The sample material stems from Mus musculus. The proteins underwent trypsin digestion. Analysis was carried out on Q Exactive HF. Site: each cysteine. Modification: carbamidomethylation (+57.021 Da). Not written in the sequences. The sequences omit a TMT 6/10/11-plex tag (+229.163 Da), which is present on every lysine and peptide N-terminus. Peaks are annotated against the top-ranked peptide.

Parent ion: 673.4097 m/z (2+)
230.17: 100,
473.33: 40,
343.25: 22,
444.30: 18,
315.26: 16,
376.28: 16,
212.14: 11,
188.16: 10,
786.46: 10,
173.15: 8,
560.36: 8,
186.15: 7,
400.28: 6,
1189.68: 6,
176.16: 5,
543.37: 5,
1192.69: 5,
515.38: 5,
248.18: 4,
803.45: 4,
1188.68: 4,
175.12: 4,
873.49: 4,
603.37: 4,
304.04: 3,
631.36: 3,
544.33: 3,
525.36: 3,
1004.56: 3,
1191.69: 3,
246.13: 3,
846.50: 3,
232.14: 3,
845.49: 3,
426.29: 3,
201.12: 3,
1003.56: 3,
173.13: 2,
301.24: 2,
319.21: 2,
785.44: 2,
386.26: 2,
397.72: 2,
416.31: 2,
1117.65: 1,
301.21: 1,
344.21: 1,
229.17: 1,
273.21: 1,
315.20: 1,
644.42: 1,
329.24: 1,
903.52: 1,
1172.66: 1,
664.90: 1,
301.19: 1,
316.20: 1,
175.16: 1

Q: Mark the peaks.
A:
| m/z | ion |
|---|---|
| 173.13 | int TV-CO |
| 201.12 | int TV |
| 230.17 | intact tag |
| 315.26 | a1 |
| 343.25 | b1 |
| 376.28 | y1 |
| 416.31 | a2 |
| 426.29 | b2-H2O |
| 444.30 | b2 |
| 473.33 | y2 |
| 515.38 | a3 |
| 525.36 | b3-H2O |
| 543.37 | b3 |
| 560.36 | y3 |
| 785.44 | y5-H2O |
| 786.46 | b5 |
| 803.45 | y5 |
| 845.49 | a6 |
| 846.50 | a6 isotope |
| 873.49 | b6 |
| 1003.56 | y7 |
| 1004.56 | y7 isotope |

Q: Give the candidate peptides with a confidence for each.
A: LTVENSPK
Certainty: very strong